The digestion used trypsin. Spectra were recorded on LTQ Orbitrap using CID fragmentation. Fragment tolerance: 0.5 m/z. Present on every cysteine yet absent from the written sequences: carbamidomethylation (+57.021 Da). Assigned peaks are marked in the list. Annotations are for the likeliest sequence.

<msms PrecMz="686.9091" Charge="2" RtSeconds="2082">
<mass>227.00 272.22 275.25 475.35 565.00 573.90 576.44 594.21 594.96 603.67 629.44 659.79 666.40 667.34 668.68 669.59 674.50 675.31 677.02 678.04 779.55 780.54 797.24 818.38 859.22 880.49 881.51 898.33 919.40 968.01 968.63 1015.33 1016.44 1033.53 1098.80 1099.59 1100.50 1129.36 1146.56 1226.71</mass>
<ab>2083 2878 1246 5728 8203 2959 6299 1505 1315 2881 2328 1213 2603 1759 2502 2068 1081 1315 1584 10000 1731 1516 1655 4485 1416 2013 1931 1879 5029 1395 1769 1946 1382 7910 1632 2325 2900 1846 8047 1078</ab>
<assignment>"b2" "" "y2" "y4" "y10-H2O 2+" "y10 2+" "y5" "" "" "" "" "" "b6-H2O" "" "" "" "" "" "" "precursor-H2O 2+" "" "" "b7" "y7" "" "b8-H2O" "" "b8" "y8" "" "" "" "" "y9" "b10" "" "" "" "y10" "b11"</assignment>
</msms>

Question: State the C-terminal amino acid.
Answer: Lysine, i.e. K.

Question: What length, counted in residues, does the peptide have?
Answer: 12 residues in total.

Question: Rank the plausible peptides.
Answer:
- LLLNTEITSIQK [confident, 99%]

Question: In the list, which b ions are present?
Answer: b2, b7, b8, b10 and b11.